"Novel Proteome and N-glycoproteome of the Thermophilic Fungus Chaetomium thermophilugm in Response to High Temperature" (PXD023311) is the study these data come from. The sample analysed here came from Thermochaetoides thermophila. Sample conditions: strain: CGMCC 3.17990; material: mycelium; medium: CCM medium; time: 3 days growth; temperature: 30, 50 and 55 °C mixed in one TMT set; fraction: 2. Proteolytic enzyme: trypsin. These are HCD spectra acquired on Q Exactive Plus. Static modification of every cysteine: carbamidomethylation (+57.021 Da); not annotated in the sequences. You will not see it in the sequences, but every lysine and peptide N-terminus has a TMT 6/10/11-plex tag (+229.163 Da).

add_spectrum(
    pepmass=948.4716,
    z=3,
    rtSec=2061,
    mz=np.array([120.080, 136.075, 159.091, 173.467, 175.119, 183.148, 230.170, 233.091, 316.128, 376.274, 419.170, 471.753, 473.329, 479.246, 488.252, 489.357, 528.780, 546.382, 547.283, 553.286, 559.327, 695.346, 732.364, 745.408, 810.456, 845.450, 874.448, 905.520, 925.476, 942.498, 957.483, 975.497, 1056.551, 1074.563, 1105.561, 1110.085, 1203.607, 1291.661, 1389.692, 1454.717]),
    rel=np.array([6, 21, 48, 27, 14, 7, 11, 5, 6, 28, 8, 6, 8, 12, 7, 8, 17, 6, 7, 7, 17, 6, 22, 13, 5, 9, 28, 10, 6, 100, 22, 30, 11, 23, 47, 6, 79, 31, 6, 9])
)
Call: SIEWETVEWYSVYPIGQGISDR - high, 99%
Modified residues: only the fixed ones; Share of listed intensity explained: 78%; Bond coverage: 14 of 21; Source protein: Phenol 2-monooxygenase-like protein (CTHT_0016100, G0S261); Protein's organism: Chaetomium thermophilum; Neutral mass: 2842.393 Da; Order not shown by the fragments: S1-E3, S11-V12, G16-Q17, G18-D21
Matched peaks: 175.119 is y1, 547.283 is y5, 732.364 is y7, 845.450 is y8, 942.498 is y9, 471.753 is y9^2+, 1105.561 is y10, 553.286 is y10^2+, 1291.661 is y12, 1454.717 is y13, 559.327 is b3, 745.408 is b4, 874.448 is b5, 975.497 is b6, 1074.563 is b7, 1203.607 is b8, 1389.692 is b9, 925.476 is y9-NH3, 957.483 is b6-H2O, 1056.551 is b7-H2O, 316.128 is EW internal, 136.075 is imm(Y), 159.091 is imm(W), 230.170 is intact tag